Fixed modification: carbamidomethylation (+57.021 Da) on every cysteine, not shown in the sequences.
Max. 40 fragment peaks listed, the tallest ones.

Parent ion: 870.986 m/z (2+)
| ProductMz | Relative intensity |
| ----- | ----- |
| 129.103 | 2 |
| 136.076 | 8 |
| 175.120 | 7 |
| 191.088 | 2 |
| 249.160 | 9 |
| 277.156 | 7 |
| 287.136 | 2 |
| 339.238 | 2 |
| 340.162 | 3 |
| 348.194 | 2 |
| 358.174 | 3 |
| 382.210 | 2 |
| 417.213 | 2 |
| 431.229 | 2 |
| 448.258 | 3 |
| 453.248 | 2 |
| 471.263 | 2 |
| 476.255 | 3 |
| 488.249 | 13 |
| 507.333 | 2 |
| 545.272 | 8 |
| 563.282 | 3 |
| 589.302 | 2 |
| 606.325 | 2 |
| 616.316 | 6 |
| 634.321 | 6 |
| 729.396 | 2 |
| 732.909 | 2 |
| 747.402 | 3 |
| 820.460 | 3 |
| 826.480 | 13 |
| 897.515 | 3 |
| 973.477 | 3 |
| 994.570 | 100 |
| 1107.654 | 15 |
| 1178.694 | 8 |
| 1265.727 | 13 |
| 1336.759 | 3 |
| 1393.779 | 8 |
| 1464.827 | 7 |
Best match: YLAGASALPAPIKPTDR
ID confidence: 99%
Modifications: none; Calculated mass: 1739.9570 Da; Intensity explained: 90%; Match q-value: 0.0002; Protein match: Glutamate synthase (NADPH) small chain (gltB2, A0ABY3Z900); Protein positions: 466-482
Identified fragments: y1 +R 175.12, y4 +PTD 488.25, y7 +PIK 826.48, y8 +A 897.52, y9 +P 994.57, y10 +L 1107.65, y11 +A 1178.69, y12 +S 1265.73, y13 +A 1336.76, y14 +G 1393.78, y15 +A 1464.83, y15^2 732.91, b2 +YL 277.16, b3 +A 348.19, b5 +GA 476.26, b6 +S 563.28, b7 +A 634.32, b8 +L 747.40, b6-H2O 545.27, b7-H2O 616.32, b8-H2O 729.40, a2 249.16, a5 448.26, a7 606.33, int AGAS 287.14, int PIK 339.24, int PAPIK 507.33, Imm-Y 136.08

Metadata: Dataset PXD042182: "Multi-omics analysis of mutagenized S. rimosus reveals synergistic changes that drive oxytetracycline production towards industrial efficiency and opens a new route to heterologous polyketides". The sample material stems from Streptomyces rimosus subsp. rimosus. The sample: material: cells. Proteolytic enzyme: trypsin. The experiment used Q Exactive HF as its mass spectrometer. Where isotope peaks gave a fragment's charge, it was converted to its singly charged m/z.